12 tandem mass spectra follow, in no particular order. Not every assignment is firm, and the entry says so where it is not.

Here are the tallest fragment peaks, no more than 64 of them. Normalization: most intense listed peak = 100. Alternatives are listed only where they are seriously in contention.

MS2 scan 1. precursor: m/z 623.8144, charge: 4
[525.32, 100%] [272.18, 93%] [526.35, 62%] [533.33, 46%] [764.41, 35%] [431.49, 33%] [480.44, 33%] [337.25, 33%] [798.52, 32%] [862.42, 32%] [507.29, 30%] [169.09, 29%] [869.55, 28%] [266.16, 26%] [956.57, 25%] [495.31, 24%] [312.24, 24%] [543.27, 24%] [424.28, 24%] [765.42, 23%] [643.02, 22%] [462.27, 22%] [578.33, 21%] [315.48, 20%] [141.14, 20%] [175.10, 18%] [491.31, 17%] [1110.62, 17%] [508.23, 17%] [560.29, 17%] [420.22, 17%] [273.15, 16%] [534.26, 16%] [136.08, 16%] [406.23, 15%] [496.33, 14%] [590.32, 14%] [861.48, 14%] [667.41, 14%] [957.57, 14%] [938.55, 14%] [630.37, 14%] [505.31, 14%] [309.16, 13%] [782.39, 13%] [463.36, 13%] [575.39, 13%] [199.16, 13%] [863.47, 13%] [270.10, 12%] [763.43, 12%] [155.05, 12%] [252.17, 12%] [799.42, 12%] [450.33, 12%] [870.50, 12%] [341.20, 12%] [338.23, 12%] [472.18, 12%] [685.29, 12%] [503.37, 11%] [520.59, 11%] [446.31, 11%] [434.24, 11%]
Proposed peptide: APPGPLPPAASPGPPAASPPAAPSS(ph)PR - 95%
Modifications: phosphorylation on S25; Chemical formula: C109H171N30O35P; Protein: Potassium/sodium hyperpolarization-activated cyclic nucleotide-gated channel 2 (Hcn2, O88703); Species: Mus musculus; Precursor neutral mass: 2491.228 Da; Residues whose order the peaks leave open: A1-P2, G4-P5, P8-A9, P12-G13, P14-S18, P23-S25
Fragment assignments:
mz,ion
141.14,a2
169.09,b2
175.10,y1
266.16,b3
272.18,y2
312.24,y5^2
341.20,y3-H3PO4
420.22,b5
480.44,y9^2
525.32,y5-H3PO4
533.33,b6
534.26,b6 isotope
630.37,b7
667.41,y7-H3PO4
763.43,y17-H3PO4^2
764.41,y8-H3PO4
765.42,y7
798.52,b9
799.42,b9 isotope
861.48,y9-H3PO4
862.42,y8
863.47,y8 isotope
869.55,b10
870.50,b10 isotope
938.55,b11-H2O
956.57,b11
957.57,b11 isotope
1110.62,b13

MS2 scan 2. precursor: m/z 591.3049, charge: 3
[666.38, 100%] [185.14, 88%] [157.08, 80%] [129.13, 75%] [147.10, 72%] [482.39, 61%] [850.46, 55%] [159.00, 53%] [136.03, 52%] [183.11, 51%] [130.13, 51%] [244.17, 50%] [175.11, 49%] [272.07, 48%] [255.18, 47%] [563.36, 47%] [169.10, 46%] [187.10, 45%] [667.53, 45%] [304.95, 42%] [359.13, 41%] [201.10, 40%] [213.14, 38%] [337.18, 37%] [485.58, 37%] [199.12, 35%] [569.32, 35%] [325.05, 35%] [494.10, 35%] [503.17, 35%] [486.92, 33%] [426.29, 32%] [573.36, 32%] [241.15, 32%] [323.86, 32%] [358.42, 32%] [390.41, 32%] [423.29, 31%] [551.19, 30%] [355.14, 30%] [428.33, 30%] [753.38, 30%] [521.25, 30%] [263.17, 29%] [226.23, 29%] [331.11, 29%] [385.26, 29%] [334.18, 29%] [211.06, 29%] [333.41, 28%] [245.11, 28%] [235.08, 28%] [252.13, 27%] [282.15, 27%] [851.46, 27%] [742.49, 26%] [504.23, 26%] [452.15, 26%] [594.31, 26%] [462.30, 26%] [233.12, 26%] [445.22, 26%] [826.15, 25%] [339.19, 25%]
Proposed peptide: not identified
Precursor neutral mass: 1770.893 Da

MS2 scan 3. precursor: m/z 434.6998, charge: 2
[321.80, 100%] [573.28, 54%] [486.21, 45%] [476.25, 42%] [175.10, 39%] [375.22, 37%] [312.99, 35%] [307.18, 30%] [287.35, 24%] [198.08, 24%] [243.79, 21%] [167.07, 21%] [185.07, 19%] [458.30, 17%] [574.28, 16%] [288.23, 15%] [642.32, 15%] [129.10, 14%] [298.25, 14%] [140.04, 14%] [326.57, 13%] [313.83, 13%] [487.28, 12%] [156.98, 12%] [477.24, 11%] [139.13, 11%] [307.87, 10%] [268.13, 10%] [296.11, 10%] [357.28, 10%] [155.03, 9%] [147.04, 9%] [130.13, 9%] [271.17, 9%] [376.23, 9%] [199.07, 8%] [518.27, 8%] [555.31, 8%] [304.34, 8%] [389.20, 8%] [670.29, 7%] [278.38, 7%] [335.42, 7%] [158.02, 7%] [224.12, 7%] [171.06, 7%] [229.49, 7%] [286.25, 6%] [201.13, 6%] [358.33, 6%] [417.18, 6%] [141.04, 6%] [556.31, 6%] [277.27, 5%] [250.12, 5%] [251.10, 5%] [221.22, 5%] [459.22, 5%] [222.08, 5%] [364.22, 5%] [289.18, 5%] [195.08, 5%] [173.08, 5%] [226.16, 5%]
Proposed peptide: GAS(ph)PTSLR - 99%
Modifications: phosphorylation on S3; Chemical formula: C32H58N11O15P; Protein: Formin-1 (Fmn1, Q05860); Species: Mus musculus; Precursor neutral mass: 867.385 Da; Residues whose order the peaks leave open: G1-A2
Fragment assignments:
mz,ion
129.10,b2
175.10,y1
198.08,b3-H3PO4
268.13,a3
271.17,y2-NH3
287.35,y5^2
288.23,y2
296.11,b3
321.80,y6-H3PO4^2
357.28,y7-H3PO4^2 or y3-H2O
375.22,y3
376.23,y3 isotope
458.30,y4-H2O
476.25,y4
477.24,y4 isotope
555.31,y5-H2O
573.28,y5
574.28,y5 isotope
642.32,y6-H3PO4

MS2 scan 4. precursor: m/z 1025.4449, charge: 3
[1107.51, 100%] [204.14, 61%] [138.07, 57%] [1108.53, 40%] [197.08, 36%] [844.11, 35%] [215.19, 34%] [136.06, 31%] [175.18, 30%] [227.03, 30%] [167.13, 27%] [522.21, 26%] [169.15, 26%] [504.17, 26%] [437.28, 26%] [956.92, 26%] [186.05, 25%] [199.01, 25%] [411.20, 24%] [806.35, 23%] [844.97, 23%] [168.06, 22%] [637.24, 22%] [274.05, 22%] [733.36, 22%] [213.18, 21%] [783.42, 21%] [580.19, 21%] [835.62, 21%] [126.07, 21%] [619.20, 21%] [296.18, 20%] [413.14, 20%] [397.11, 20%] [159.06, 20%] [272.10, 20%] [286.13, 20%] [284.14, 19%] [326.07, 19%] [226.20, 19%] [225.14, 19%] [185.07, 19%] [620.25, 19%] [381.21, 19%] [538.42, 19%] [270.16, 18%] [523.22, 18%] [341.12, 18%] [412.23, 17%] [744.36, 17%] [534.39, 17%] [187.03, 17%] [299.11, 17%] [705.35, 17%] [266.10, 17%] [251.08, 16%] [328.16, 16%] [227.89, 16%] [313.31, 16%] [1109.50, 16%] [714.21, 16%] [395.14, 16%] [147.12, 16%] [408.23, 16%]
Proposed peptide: none found
Precursor neutral mass: 3073.313 Da

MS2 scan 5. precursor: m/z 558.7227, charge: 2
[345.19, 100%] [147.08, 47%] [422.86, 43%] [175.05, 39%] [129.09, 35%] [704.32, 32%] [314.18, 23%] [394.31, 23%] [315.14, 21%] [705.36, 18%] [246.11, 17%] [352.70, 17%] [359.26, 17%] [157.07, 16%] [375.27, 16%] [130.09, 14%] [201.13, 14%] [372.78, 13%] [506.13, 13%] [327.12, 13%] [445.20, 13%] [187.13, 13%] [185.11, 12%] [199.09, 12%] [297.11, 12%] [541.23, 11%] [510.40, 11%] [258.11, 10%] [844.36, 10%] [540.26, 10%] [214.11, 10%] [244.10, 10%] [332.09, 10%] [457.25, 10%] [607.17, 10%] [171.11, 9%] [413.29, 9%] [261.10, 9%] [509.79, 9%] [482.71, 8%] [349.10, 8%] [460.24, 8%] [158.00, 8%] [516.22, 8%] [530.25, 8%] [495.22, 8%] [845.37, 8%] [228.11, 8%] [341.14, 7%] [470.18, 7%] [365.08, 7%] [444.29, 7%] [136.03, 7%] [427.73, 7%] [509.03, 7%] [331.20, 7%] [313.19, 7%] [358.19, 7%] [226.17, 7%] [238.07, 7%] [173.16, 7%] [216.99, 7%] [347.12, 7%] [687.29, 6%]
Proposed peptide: SSGT(ph)PTMNGGK - 90%
Modifications: phosphorylation on T4; Chemical formula: C40H70N13O20PS; Protein: Fibroblast growth factor 12 (Fgf12, P61329); Species: Mus musculus; Precursor neutral mass: 1115.431 Da; Residues whose order the peaks leave open: G3-T4, G9-K11
Fragment assignments:
mz,ion
129.09,y1-H2O
147.08,y1 or a2
157.07,b2-H2O
175.05,b2
187.13,y2-NH3
214.11,b3-H2O
244.10,y3-NH3
261.10,y3
352.70,y7^2
358.19,y4-NH3
375.27,y4
394.31,y8-H3PO4^2
422.86,y9-H3PO4^2
506.13,y5
509.79,parent-H3PO4^2
607.17,y6
687.29,y7-NH3
704.32,y7
705.36,y7 isotope
844.36,y9-H3PO4

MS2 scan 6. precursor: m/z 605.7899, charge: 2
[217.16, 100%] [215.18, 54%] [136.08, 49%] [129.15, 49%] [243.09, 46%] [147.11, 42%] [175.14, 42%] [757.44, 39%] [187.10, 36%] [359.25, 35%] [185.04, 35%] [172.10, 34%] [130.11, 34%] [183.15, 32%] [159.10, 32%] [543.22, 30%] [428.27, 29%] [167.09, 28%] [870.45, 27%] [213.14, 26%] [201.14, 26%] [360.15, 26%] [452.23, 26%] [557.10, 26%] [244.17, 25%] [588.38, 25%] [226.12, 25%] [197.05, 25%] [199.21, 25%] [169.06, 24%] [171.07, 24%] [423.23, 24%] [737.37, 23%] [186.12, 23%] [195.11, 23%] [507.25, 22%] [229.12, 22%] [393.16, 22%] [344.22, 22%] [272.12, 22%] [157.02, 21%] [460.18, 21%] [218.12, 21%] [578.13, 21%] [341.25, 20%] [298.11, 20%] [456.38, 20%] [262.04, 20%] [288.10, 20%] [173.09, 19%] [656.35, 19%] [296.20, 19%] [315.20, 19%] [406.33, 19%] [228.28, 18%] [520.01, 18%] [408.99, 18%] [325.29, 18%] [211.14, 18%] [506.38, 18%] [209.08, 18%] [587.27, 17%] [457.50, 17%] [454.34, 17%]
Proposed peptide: LELTIDS(ph)PSR - 98%
Modifications: phosphorylation on S7; Chemical formula: C48H84N13O21P; Protein: TOG array regulator of axonemal microtubules protein 1 (Togaram1, Q6A070); Species: Mus musculus; Precursor neutral mass: 1209.565 Da; Residues whose order the peaks leave open: L1-E2, L3-S7
Fragment assignments:
mz,ion
175.14,y1
215.18,a2
243.09,b2
262.04,y2
341.25,y3-H2O
359.25,y3
428.27,y4-H3PO4 or y7^2
543.22,y5-H3PO4
557.10,parent-H3PO4^2
656.35,y6-H3PO4
757.44,y7-H3PO4
870.45,y8-H3PO4

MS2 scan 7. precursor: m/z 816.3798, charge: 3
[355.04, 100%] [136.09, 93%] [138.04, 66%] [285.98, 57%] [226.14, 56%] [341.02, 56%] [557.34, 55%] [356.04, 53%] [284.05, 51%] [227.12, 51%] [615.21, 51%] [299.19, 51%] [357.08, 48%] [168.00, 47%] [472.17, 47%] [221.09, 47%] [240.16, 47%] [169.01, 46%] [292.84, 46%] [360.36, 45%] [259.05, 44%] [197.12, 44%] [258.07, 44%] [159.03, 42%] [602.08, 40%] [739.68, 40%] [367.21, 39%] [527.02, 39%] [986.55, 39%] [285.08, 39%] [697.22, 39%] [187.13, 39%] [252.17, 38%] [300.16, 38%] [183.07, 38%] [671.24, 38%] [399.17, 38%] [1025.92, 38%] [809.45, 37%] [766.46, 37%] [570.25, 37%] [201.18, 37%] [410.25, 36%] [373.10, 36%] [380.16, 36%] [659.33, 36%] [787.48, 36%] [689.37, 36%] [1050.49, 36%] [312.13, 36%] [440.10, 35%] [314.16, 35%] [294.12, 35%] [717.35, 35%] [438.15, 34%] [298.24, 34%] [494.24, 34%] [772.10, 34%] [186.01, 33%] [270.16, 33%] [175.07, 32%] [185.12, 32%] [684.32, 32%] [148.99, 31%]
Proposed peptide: unidentified
Precursor neutral mass: 2446.118 Da

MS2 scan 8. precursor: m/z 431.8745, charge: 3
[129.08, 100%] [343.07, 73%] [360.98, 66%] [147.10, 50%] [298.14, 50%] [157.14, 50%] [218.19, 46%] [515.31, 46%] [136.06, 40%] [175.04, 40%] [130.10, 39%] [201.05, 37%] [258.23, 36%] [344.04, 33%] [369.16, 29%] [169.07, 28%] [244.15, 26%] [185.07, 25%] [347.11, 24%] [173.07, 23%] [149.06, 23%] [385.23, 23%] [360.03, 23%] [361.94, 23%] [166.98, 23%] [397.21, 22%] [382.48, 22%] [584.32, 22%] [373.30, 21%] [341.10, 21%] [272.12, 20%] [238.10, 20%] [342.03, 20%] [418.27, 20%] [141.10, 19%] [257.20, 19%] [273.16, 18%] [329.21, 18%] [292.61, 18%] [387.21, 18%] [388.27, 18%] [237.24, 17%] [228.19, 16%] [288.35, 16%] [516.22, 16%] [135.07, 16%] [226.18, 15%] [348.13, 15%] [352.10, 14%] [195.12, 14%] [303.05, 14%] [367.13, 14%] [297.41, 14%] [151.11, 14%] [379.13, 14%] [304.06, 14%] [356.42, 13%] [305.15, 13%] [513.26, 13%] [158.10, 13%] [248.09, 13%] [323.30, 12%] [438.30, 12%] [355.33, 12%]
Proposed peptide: SPAEVKS(ph)PAEAK - 85%; S(ph)PAEVKSPAEAK - 10%
These differ only in where the modification sits.
Modifications: phosphorylation on S7; Chemical formula: C52H89N14O22P; Protein: Neurofilament heavy polypeptide (Nefh, P19246); Species: Mus musculus; Precursor neutral mass: 1292.602 Da; Residues whose order the peaks leave open: S1-P2, A3-E4, V5-S7, A9-E10
Fragment assignments (first sequence):
mz,ion
129.08,y1-H2O
147.10,y1
157.14,a2
185.07,b2
218.19,y2
228.19,a3
238.10,b3-H2O
258.23,y5^2
329.21,y3-H2O
367.13,b4-H2O
385.23,b4
418.27,y4
515.31,y5
516.22,y5 isotope

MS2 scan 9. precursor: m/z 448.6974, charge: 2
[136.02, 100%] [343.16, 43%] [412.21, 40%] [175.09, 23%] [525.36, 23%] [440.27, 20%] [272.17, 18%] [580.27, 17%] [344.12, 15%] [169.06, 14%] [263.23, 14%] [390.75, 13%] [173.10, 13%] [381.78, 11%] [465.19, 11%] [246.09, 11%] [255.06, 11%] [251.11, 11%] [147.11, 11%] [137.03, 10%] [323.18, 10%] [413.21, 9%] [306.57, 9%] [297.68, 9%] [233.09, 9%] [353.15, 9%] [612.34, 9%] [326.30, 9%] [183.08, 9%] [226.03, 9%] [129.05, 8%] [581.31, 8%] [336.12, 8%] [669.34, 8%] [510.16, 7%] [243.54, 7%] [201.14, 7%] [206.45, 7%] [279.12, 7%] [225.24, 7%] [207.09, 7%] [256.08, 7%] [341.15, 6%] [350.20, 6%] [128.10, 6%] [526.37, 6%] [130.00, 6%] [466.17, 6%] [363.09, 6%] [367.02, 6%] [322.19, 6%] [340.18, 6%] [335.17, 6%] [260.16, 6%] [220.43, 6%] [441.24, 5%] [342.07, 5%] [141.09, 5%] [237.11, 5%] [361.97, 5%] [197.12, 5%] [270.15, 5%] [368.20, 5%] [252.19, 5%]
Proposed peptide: EGSLS(ph)PAR - 85%; EGS(ph)LSPAR - 15%
These differ only in where the modification sits.
Modifications: phosphorylation on S5; Chemical formula: C33H58N11O16P; Protein: F-box only protein 42 (Fbxo42, Q6PDJ6); Species: Mus musculus; Precursor neutral mass: 895.380 Da; Residues whose order the peaks leave open: E1-L4, P6-A7
Fragment assignments (first sequence):
mz,ion
169.06,b2-H2O
175.09,y1
246.09,y2 or a3
343.16,y3
412.21,y4-H3PO4
413.21,y4-H3PO4 isotope
510.16,y4
525.36,y5-H3PO4
526.37,y5-H3PO4 isotope
612.34,y6-H3PO4
669.34,y7-H3PO4

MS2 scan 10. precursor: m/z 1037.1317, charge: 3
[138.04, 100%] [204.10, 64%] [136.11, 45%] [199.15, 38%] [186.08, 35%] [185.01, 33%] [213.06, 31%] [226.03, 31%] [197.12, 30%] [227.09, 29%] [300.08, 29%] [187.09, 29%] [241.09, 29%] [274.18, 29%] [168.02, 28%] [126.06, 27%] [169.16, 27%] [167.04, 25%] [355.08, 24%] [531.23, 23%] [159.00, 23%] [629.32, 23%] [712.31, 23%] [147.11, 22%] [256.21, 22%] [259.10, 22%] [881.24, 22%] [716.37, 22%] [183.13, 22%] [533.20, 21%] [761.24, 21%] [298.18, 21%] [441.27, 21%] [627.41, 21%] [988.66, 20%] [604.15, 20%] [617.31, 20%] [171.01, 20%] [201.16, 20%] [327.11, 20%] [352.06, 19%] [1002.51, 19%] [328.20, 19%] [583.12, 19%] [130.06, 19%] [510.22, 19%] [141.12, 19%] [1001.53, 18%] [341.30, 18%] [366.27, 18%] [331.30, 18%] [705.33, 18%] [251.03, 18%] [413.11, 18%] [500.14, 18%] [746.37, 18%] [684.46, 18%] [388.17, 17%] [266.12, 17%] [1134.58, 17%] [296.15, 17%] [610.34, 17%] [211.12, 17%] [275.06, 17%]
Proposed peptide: unidentified
Precursor neutral mass: 3108.373 Da

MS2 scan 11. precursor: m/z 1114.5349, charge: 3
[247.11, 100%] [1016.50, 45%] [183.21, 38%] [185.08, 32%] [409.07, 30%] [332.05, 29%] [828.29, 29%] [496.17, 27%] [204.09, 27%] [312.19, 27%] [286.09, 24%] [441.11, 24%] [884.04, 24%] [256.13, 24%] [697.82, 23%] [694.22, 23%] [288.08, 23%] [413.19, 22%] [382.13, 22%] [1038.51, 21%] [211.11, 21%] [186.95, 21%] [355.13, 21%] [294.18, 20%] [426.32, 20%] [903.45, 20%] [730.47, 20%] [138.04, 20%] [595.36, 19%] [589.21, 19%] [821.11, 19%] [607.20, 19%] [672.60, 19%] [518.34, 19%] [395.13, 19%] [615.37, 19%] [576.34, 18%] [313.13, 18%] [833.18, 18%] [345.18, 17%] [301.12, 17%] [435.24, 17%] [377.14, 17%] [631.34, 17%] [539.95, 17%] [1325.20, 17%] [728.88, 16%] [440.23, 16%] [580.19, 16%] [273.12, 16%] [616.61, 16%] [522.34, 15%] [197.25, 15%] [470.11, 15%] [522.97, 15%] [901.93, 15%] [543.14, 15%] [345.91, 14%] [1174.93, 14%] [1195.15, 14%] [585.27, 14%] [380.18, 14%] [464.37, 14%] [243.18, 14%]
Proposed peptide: no reliable match
Precursor neutral mass: 3340.583 Da

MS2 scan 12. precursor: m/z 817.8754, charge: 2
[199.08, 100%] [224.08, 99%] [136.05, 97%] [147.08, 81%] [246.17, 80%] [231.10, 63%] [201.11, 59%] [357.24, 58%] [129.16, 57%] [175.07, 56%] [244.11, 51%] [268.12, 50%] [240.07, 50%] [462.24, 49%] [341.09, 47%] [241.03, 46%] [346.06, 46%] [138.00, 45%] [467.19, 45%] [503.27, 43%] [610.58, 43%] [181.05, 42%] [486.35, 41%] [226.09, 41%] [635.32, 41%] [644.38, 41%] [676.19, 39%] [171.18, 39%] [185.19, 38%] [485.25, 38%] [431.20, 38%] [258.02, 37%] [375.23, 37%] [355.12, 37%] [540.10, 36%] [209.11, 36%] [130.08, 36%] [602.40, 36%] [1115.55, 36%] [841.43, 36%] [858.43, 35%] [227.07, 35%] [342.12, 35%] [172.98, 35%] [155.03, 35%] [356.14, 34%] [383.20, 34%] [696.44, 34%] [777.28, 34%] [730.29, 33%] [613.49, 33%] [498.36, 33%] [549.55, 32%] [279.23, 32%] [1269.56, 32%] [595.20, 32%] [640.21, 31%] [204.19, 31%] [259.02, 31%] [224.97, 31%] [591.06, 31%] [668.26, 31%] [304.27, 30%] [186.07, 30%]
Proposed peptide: TPS(ph)PGEQQQVQEVK - 60%; T(ph)PSPGEQQQVQEVK - 40%
These differ only in where the modification sits.
Protein: Small membrane A-kinase anchor protein (Q9CPS8); Species: Mus musculus; Precursor neutral mass: 1633.736 Da
Fragment assignments (first sequence):
mz,ion
147.08,y1
171.18,a2
181.05,b2-H2O
199.08,b2
246.17,y2
268.12,b3-H3PO4
375.23,y3
503.27,y4
602.40,y5
635.32,y11^2
730.29,y6
777.28,b7
858.43,y7
1115.55,y9
1269.56,y11

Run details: Sampled organism(s): Mus musculus. Data acquired on Orbitrap Fusion Lumos. Low-resolution MS/MS; allow 0.5 m/z on fragment masses.